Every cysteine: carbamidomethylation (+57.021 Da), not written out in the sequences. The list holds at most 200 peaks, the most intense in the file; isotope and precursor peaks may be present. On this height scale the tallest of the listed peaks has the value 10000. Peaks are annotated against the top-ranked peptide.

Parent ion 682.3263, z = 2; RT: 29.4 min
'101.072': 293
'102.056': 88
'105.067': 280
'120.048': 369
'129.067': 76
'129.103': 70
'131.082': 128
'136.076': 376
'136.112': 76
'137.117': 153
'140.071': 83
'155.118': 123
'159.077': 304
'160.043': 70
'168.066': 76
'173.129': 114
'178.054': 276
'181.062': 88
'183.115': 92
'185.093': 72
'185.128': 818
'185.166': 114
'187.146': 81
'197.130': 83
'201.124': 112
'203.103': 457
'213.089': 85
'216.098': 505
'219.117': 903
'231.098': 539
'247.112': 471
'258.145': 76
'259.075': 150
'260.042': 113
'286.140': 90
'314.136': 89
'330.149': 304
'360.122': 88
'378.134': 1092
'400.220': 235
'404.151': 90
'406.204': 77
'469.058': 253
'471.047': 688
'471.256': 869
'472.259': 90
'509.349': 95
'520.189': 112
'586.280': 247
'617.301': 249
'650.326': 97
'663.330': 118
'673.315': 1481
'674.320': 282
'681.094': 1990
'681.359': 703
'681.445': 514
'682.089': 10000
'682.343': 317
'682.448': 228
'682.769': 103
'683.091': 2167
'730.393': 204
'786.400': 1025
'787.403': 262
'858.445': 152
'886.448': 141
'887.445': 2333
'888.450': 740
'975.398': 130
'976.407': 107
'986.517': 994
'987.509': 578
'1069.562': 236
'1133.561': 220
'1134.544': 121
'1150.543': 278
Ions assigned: 185.13: y1 +R[+10.0083] | 400.22: y3 +SQ | 471.26: y4 +A | 586.28: y5 +D | 673.32: y6 +S | 786.40: y7 +I | 887.45: y8 +T | 986.52: y9 +V | 1133.56: y10 +M[+15.9949] | 231.10: b2 +TE | 378.13: b3 +M[+15.9949] | 213.09: b2-H2O | 314.14: b3-CH4SO | 360.12: b3-H2O | 203.10: a2 | 650.33: precursor-CH4SO++ | 131.08: AS-CO internal | 159.08: AS internal | 173.13: VT-CO internal | 183.12: VT-H2O internal | 201.12: VT internal | 216.10: SQ internal | 219.12: M[+15.9949]V-CO internal | 247.11: M[+15.9949]V internal | 101.07: Q immonium | 102.06: E immonium | 472.26: y4 iso1 | 674.32: y6 iso1 | 787.40: y7 iso1 | 888.45: y8 iso1
First choice: TEM[+15.9949]VTISDASQR[+10.0083], 99%
Mods: oxidation on M3 and a heavy SILAC label on R12 | Theoretical neutral mass: 1362.6325 Da | Mass error: +4.1 ppm | Explained intensity: 40% | Measured neutral mass: 1362.638 Da | Order not fixed by the main ion series: T1-E2, S10-Q11

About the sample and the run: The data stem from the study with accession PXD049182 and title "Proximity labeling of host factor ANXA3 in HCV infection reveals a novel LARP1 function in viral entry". The protease used was trypsin. Instrument and fragmentation method: Q Exactive, HCD.